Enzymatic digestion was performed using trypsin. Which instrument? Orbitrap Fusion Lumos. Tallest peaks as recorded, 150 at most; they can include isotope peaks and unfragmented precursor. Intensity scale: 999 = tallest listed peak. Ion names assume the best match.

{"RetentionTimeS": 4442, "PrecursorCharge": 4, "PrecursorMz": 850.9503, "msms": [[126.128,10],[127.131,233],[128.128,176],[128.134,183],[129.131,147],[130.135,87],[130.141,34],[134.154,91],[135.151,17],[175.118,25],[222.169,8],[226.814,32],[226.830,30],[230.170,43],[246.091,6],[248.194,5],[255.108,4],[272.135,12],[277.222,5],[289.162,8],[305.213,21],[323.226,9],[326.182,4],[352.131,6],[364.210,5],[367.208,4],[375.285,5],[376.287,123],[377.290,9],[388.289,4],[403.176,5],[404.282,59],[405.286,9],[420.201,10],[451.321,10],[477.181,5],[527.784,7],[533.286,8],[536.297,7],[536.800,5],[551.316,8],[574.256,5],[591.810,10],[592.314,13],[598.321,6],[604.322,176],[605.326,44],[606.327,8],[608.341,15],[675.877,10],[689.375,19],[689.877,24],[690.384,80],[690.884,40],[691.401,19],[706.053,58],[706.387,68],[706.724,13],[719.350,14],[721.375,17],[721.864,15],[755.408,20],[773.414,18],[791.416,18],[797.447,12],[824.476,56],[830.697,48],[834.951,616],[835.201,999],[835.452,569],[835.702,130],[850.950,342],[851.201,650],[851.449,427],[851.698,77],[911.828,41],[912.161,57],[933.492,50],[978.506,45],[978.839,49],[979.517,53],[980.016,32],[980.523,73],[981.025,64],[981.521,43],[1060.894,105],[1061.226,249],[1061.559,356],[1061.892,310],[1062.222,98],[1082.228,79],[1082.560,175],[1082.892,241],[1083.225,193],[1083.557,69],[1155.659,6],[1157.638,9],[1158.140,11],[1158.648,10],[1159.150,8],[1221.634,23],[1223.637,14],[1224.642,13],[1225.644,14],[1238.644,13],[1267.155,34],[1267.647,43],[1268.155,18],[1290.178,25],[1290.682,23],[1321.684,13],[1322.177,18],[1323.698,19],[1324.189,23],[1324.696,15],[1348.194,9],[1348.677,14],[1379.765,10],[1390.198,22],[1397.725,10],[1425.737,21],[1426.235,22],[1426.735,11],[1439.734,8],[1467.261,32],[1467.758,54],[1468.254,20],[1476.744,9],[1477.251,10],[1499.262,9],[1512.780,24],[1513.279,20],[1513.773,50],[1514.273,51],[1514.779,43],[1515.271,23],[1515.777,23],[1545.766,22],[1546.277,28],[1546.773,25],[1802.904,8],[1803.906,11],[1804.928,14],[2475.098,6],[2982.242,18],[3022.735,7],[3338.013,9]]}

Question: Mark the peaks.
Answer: 175.12 = y1 +R, 289.16 = y2 +N, 420.20 = y3 +M, 533.29 = y4 +I, 604.32 = y5 +A, 719.35 = y6 +D, 1379.77 = y9 +K[+304.2071]EV, 690.38 = y9(2+), 791.42 = y11(2+) +SD, 980.52 = y15(2+), 706.05 = y16(3+) +R, 773.41 = y18(3+) +SD, 1238.64 = y20(2+) +GT, 1267.16 = y21(2+) +G, 1323.70 = y22(2+) +I, 1425.74 = y24(2+) +GF, 1499.26 = y25(2+) +M[+15.9949], 404.28 = b1 +[+304.2071]-V, 551.32 = b2 +M[+15.9949], 608.34 = b3 +G, 755.41 = b4 +F, 721.38 = b11(2+), 272.14 = y2-NH3, 403.18 = y3-NH3, 1467.26 = y25-CH4SO(2+), 1221.63 = b10-CH4SO, 376.29 = a1, 834.95 = parent-CH4SO(4+), 850.95 = parent(4+), 352.13 = int M[+15.9949]GF, 305.21 = cleaved tag, 126.13 = tag reporter, 127.13 = tag reporter, 128.13 = tag reporter, 128.13 = tag reporter, 129.13 = tag reporter, 130.14 = tag reporter, 130.14 = tag reporter, 134.15 = tag reporter, 135.15 = tag reporter, 377.29 = a1 13C, 405.29 = b1 13C, 605.33 = y5 13C, 606.33 = y5 13C2, 690.88 = y9(2+) 13C, 706.39 = y16(3+) 13C, 706.72 = y16(3+) 13C2, 835.20 = parent-CH4SO(4+) 13C, 835.45 = parent-CH4SO(4+) 13C2, 835.70 = parent-CH4SO(4+) 13C3, 851.20 = parent(4+) 13C, 851.45 = parent(4+) 13C2, 851.70 = parent(4+) 13C3, 981.03 = y15(2+) 13C, 981.52 = y15(2+) 13C2, 1267.65 = y21(2+) 13C, 1268.16 = y21(2+) 13C2, 1324.19 = y22(2+) 13C, 1324.70 = y22(2+) 13C2, 1426.24 = y24(2+) 13C, 1426.74 = y24(2+) 13C2, 1467.76 = y25-CH4SO(2+) 13C, 1468.25 = y25-CH4SO(2+) 13C2

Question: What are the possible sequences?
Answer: [+304.2071]-VM[+15.9949]GFIGGTSDRPAPISDK[+304.2071]EVDAIMNR
Est. probability: 0.99

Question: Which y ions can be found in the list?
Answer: y1, y2, y3, y4, y5, y6, y9, y11, y15, y16, y18, y20, y21, y22, y24 and y25.

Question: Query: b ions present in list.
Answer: b1, b2, b3, b4 and b11.

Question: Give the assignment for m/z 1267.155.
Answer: m/z: 1267.155 | Ion: y21(2+) | Description: the last 21 residues (GGTSDRPAPISDKEVDAIMNR), charge 2+